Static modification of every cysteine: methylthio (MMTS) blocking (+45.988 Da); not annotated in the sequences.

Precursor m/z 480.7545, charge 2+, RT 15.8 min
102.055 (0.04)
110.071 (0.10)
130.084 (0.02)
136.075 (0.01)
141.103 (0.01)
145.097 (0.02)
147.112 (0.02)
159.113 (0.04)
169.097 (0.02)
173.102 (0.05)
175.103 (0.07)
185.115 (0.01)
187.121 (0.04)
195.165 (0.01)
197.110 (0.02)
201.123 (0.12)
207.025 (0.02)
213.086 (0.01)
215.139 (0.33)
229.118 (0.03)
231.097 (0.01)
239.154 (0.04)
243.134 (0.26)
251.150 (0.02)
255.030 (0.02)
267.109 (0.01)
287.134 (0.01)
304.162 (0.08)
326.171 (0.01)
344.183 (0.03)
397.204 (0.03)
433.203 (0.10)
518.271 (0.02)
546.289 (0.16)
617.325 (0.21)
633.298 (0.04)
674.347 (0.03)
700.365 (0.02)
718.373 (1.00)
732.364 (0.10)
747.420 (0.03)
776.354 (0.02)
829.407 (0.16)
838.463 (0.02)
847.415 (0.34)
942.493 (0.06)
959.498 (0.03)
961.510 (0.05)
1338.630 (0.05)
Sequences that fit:
- IETAIEER, probability 99%
Molecular formula: C40H69N11O16
Calculated mass: 959.4924 Da
Precursor error: +2.2 ppm
Backbone bonds with an ion: 6 of 7
Observed mass: 959.494 Da
Order not shown by the fragments: E7-R8
Peak annotations:
immonium E	102.06
int(ET-H2O)	213.09
a2	215.14
int(ET)	231.10
b2	243.13
y2-NH3	287.13
y2	304.16
b3-H2O	326.17
b3	344.18
b4-H2O	397.20
y3	433.20
y4	546.29
y5	617.33
y6-H2O	700.37
y6	718.37
y7-H2O	829.41
y7	847.42

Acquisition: The sample derives from Arabidopsis thaliana. Sample conditions: extract: anti-GFP immunoprecipitation. Cleaved with trypsin. The data come from Orbitrap Exploris 480.